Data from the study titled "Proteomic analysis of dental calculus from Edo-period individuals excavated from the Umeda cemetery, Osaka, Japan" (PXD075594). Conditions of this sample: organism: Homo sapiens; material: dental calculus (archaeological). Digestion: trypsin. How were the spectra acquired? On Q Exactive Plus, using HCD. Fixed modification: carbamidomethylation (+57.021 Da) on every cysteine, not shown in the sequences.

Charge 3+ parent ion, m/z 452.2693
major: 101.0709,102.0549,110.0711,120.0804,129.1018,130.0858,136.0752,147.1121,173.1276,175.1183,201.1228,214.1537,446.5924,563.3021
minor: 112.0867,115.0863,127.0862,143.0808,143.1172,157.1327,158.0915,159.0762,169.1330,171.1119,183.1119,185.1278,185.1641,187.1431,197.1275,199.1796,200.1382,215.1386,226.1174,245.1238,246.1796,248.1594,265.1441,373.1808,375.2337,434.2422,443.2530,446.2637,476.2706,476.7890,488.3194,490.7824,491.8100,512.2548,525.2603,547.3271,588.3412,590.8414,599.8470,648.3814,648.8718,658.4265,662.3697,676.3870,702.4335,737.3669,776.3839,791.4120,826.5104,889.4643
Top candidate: RTDRPAGIILSR
Chance of being right: 0.99
Competing matches: none in contention
Elemental formula: C57H103N21O17 | Precursor mass error: +1.5 ppm | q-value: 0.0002 | Precursor neutral mass: 1353.786 Da | Order taken from the database: T2-D3, P5-A6, G7-I8
Ions assigned:
y1: 175.1183
precursor-NH3^3: 446.5924
int PAG: 226.1174
y4: 488.3194
b9^2: 490.7824
y11^2: 599.8470
precursor-H2O^3: 446.2637
y8: 826.5104
b4^2: 265.1441
imm(R-NH3): 112.0867
b4-NH3: 512.2548
y6: 658.4265
b3: 373.1808
y3: 375.2337
b8^2: 434.2422
b10^2: 547.3271
y9^2: 491.8100
b7-NH3: 737.3669
y1-NH3: 158.0915
b11^2: 590.8414
y2-NH3: 245.1238